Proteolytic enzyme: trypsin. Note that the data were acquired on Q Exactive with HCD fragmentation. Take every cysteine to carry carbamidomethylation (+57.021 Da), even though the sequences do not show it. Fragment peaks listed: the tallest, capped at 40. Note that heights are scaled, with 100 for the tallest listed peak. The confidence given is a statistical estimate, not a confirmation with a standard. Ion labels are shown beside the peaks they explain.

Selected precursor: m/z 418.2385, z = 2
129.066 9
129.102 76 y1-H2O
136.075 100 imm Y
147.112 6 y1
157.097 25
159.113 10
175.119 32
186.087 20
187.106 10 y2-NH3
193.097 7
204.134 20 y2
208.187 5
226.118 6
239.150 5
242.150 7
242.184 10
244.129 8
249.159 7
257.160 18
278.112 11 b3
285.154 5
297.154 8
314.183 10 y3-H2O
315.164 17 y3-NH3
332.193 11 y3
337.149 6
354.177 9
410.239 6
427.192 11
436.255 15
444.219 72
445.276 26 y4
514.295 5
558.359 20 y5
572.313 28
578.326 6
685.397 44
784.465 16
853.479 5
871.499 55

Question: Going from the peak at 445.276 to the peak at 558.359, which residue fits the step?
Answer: The gap is 113.083, which matches leucine or isoleucine (L/I), residue mass 113.084.

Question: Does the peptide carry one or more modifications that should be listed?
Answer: No modifications to list.

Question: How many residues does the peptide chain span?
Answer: Its length is 8 residues.

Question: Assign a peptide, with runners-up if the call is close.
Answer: GGYLLQGK (0.99)